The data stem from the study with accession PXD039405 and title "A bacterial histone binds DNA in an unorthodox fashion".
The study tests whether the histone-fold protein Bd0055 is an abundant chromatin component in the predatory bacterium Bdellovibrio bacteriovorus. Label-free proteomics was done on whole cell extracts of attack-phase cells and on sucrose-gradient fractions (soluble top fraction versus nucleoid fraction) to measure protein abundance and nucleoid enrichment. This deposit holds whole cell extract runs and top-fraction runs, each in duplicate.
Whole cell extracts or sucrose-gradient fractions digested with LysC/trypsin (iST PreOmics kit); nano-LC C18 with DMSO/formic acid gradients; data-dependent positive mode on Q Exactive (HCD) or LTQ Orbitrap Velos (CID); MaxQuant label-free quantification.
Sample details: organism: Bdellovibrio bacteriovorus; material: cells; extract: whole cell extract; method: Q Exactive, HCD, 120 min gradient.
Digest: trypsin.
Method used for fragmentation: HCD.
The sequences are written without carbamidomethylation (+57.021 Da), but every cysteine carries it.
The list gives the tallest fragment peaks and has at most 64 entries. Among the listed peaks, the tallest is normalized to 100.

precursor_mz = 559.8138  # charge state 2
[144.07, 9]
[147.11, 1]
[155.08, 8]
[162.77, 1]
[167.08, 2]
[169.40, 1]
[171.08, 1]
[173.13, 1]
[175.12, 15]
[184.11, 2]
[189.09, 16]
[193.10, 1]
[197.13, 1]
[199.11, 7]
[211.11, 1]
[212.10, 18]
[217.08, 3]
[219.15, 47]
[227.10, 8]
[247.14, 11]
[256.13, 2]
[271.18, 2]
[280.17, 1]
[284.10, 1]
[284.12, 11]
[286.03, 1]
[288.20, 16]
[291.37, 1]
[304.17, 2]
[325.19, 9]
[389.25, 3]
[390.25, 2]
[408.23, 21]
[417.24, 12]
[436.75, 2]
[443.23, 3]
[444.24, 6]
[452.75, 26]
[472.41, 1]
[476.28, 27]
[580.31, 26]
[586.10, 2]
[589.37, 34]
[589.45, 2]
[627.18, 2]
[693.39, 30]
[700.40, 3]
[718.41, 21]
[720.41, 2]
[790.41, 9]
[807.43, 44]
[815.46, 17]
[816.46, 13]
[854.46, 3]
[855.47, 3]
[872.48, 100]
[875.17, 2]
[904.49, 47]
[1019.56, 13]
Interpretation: VFGPELSTLR - 0.99
Precursor mass error: -0.1 ppm | Share of listed intensity explained: 57% | Backbone bonds with an ion: 9 of 9 | Precursor neutral mass: 1117.613 Da
Fragment annotation:
  155.08 int. GP
  171.08 int. ST-H2O
  175.12 y1
  189.09 int. ST
  199.11 int. PE-CO
  219.15 a2
  227.10 int. PE
  247.14 b2
  271.18 y2-NH3
  284.12 int. GPE
  288.20 y2
  304.17 b3
  389.25 y3
  408.23 y7^2
  436.75 y8^2
  476.28 y4
  589.37 y5
  700.40 y6-H2O
  718.41 y6
  815.46 y7
  872.48 y8
  1019.56 y9
Probable second peptide in the scan: DTPNLYELR (2+, m/z 560.79): b2 217.08, y3 417.24, y4 580.31, y5 693.39, y6 807.43, y7 904.49